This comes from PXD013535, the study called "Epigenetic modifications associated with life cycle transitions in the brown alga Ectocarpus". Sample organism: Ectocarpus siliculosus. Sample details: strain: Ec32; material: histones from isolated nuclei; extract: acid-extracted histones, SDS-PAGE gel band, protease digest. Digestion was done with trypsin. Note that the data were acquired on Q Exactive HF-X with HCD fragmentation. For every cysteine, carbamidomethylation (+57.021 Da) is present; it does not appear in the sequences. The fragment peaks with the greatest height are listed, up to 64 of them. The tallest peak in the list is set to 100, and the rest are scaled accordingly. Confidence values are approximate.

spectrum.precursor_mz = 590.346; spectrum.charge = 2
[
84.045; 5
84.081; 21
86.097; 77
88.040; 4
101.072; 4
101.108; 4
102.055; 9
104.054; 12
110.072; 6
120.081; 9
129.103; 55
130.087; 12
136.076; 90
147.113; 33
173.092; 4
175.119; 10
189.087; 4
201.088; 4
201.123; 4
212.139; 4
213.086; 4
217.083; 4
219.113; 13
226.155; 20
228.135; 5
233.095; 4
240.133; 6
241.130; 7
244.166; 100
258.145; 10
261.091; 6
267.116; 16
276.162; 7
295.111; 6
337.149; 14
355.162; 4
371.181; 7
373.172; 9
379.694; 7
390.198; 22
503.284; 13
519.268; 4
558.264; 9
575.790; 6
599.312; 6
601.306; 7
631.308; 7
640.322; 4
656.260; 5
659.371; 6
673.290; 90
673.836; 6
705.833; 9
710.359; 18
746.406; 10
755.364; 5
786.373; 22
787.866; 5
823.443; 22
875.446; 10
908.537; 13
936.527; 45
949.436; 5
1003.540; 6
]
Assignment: AGVNRPDLLPK
Confidence in the match: 99%
Close rivals: -
Elemental formula: C52H90N16O15; Taxon: Ectocarpus siliculosus; Precursor neutral mass: 1178.677 Da
Interpreted peaks: y2 (244.166) | L/I immonium (86.097) | y1-H2O (129.103) | b9 (936.527) | y1 (147.113) | b8 (823.443) | K-NH3 immonium (84.081) | y2-H2O (226.155) | b7 (710.359) | a9 (908.537) | y1-NH3 (130.087) | b5-NH3²⁺ (241.130) | b3 (228.135) | K immonium (101.108) | a2 (101.072) | D immonium (88.040)
Another precursor seems to contribute: TREGNDLYMEM[+15.9949]KESGVINEK, 4+, precursor 590.53. Ions: y3 (390.198) | y4 (503.284) | b5 (558.264) | y6 (659.371) | b6 (673.290) | y7 (746.406) | b7 (786.373) | y8 (875.446) | b8 (949.436) | y9 (1003.540)